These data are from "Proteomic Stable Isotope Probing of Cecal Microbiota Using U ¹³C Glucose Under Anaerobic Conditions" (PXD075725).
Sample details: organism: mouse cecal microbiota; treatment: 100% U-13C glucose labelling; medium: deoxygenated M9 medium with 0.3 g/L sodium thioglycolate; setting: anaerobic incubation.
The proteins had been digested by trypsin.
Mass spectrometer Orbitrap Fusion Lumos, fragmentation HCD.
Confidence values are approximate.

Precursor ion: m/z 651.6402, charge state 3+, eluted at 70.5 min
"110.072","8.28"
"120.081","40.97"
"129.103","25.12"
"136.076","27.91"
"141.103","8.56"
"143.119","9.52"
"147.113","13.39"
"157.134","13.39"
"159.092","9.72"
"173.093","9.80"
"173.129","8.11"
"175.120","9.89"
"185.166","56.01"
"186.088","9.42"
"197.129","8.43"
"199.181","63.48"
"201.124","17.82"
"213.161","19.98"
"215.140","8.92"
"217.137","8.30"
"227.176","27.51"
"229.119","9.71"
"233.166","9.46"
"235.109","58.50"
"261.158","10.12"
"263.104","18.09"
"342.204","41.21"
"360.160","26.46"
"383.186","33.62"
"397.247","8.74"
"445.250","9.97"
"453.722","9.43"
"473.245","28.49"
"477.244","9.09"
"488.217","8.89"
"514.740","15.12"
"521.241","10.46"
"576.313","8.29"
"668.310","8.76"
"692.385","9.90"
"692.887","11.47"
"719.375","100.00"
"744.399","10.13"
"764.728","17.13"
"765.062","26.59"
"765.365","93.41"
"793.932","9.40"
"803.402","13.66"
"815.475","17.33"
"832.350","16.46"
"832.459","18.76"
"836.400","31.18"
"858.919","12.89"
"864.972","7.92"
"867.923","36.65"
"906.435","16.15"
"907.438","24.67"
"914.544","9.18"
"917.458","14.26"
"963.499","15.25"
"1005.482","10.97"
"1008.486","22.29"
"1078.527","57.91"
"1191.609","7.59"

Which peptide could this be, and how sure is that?
- DFGPDAASAITAAPFDQMK	high, 99%

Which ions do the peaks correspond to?
y6 765.365
a2 235.109
immonium F 120.081
y6++ 383.186
y7 836.400
internal PFD 360.160
y1-H2O 129.103
y8 907.438
y9 1008.486
b2 263.104
b9 832.350
y1 147.113
y4 521.241
internal PFDQ 488.217
y5 668.310